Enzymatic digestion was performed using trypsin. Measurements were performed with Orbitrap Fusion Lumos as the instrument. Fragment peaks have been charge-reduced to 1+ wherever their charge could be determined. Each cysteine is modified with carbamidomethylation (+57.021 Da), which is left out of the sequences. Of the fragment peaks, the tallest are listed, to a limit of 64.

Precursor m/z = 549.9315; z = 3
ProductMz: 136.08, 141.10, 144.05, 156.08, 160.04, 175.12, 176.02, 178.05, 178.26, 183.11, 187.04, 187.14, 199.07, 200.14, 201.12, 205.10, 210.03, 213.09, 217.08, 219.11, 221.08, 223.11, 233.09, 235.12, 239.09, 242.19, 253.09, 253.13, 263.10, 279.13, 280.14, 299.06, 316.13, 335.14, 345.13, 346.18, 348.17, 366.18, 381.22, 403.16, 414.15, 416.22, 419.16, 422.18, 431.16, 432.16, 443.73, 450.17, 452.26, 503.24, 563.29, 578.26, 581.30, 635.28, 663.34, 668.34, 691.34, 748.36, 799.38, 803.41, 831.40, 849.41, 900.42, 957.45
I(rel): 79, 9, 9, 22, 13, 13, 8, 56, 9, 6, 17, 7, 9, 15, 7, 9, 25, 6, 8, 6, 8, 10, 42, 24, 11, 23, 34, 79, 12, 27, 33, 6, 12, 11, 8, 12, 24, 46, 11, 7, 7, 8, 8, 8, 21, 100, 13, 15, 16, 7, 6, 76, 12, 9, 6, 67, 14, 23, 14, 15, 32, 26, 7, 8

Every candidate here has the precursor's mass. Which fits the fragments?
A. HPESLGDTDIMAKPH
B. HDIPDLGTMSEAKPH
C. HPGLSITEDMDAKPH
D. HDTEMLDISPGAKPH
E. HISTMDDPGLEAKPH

B - HDIPDLGTMSEAKPH. A count of matched b and y ions gives 5 for A, 15 for B, 5 for C, 5 for D and 5 for E.

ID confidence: 0.99
Assigned peaks: 156.08 [y1+ +H] | 253.13 [y2+ +P] | 381.22 [y3+ +K] | 452.26 [y4+ +A] | 581.30 [y5+ +E] | 668.34 [y6+ +S] | 799.38 [y7+ +M] | 900.42 [y8+ +T] | 957.45 [y9+ +G] | 253.09 [b2+ +HD] | 366.18 [b3+ +I] | 578.26 [b5+ +PD] | 691.34 [b6+ +L] | 748.36 [b7+ +G] | 849.41 [b8+ +T] | 235.12 [y2-H2O+] | 563.29 [y5-H2O+] | 348.17 [b3-H2O+] | 831.40 [b8-H2O+] | 199.07 [SE-H2O internal] | 200.14 [AK internal] | 213.09 [PD internal] | 217.08 [SE internal] | 416.22 [SEAK internal] | 419.16 [MSEA internal]